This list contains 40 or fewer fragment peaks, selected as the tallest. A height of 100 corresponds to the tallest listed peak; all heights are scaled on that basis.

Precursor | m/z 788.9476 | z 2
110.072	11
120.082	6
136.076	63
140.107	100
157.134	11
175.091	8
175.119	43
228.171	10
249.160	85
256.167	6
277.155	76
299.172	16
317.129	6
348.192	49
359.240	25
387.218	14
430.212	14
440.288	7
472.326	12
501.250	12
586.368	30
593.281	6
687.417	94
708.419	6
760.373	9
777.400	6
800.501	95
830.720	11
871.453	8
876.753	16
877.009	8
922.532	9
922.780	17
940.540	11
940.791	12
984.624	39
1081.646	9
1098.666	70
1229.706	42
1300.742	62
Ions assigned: 136.08 (imm Y); 175.12 (y1); 249.16 (a2); 277.16 (b2); 299.17 (int NK(prop)); 317.13 (int AMN); 348.19 (b3); 359.24 (y2); 430.21 (int MNK(prop)); 472.33 (y3); 501.25 (int AMNK(prop)); 586.37 (y4); 593.28 (b5); 687.42 (y5); 760.37 (b6-NH3); 777.40 (b6); 800.50 (y6); 984.62 (y7); 1081.65 (y8-NH3); 1098.67 (y8); 1229.71 (y9); 1300.74 (y10)
Assignment: YLAMNK(prop)LTNIK(prop)R
Confidence in the match: strong, 90%
Modified residues: propionylation on K6 and propionylation on K11; Molecular formula: C71H121N19O19S; Precursor error: -0.0 ppm; Explained intensity: 76%; Cleavages seen: 10 of 11; From protein: Histidine--tRNA ligase, cytoplasmic (HARS1, P12081); Location: 138-149; Species: Homo sapiens; Measured neutral mass: 1575.881 Da; Residues the ladder does not order: Y1-L2

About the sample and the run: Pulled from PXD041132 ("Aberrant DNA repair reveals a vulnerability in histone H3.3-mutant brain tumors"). The biological material was derived from Homo sapiens. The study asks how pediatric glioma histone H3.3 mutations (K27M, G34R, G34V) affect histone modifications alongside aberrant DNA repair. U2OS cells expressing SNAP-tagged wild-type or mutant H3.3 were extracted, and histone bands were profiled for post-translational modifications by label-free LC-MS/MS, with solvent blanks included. enzyme=trypsin. Setup: Q Exactive HF, HCD.